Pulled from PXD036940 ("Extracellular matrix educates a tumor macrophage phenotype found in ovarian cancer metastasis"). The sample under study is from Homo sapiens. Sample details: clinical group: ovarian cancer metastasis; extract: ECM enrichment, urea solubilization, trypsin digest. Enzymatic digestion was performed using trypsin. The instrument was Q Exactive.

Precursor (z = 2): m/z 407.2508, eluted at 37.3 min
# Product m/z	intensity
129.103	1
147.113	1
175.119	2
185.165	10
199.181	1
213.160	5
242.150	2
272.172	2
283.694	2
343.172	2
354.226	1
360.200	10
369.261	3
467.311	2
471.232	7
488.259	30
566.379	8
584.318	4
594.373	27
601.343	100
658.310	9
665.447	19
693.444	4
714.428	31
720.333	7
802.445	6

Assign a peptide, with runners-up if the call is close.
VLLQANR, firm, 99%

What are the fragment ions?
y1 175.12, a2 185.17, b2 213.16, int LQ 242.15, y3-NH3 343.17, y3 360.20, y4-NH3 471.23, y4 488.26, y5-NH3 584.32, y5 601.34, y6 714.43

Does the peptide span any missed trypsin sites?
Missed cleavages: none.

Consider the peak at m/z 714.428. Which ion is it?
The peak at m/z 714.428 belongs to y6, i.e. the last 6 residues (LLQANR), charge 1+.

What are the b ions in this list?
b2.

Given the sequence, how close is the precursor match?
Compared with the calculated m/z (407.2507), the error amounts to +0.3 ppm.